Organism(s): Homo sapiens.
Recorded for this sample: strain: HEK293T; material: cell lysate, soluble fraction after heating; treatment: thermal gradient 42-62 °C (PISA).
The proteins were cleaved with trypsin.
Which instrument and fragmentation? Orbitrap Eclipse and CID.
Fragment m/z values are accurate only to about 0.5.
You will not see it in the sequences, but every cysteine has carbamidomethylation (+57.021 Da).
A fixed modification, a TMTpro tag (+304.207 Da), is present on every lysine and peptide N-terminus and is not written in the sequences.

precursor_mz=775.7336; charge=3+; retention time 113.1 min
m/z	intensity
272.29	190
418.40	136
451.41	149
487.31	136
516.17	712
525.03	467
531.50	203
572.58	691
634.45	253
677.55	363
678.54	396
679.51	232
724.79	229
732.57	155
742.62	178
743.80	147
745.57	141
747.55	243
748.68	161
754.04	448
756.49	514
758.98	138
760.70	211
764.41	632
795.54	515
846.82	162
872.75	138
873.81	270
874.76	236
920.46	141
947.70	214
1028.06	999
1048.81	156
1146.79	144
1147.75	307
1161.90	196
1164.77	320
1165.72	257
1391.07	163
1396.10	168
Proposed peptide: LLSNSQTLGNDMLM[Oxidation]NTPR
Certainty: fairly confident
Modified residues: oxidation on M14
Chemical formula: C90[13C]7H166N26[15N]2O33S2
Precursor mass error: +0.0 ppm
Share of listed intensity explained: 34%
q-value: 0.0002
Protein match: TIMELESS-interacting protein (TIPIN, Q9BVW5)
Neutral mass: 2324.179 Da
Order not fixed by the main ion series: S3-N4, G9-D11, N15-T16, P17-R18
What each peak is: [(272.29, "y2+"), (418.40, "b1+"), (487.31, "y4+"), (525.03, "b7++"), (531.50, "b2+"), (634.45, "y5+"), (724.79, "b11++"), (732.57, "b4+"), (747.55, "y6+"), (754.04, "y13++"), (846.82, "b13++"), (920.46, "b14++"), (947.70, "b6+"), (1048.81, "b7+"), (1161.90, "b8+"), (1164.77, "y10+"), (1165.72, "y10+ M+1")]